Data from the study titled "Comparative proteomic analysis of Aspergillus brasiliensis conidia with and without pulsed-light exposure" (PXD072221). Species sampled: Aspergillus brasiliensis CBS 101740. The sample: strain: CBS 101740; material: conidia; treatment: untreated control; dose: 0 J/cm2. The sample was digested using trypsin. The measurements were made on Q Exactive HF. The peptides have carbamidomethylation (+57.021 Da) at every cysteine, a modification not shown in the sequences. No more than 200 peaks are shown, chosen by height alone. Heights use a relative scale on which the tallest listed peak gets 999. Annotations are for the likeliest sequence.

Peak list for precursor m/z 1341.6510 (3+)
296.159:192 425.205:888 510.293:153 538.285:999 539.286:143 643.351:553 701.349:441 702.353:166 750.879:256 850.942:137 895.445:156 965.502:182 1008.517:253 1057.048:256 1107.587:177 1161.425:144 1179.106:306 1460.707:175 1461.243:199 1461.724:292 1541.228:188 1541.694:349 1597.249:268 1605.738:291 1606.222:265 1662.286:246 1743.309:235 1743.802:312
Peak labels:
y6	643.351
y9 +IHD	1008.517
y10 +V	1107.587
y13++ +HQQ	750.879
y15++ +SL	850.942
y19++	1057.048
y26++	1460.707
y30++	1743.309
b3 +[Gln->pyro-Glu]-QLA	296.159
b4 +E	425.205
b5 +I	538.285
b6 +Y	701.349
a5	510.293
b5 isotope	539.286
b6 isotope	702.353
y30++ isotope	1743.802
Best match: [Gln->pyro-Glu]-QLAEIYLECGYNTEGWALIDSLHQQVIHDTPAAQR
Posterior probability: 90%
Other contenders: none found
Elemental formula: C178H268N48O57S
Theoretical neutral mass: 4021.9269 Da
Intensity explained: 65%
Backbone bonds with an ion: 11 of 34
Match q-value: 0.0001
Protein match: Nephrocystin 3-like N-terminal domain-containing protein (ASPBRDRAFT_162737, A0A1L9U5M6)
Neutral mass: 4021.931 Da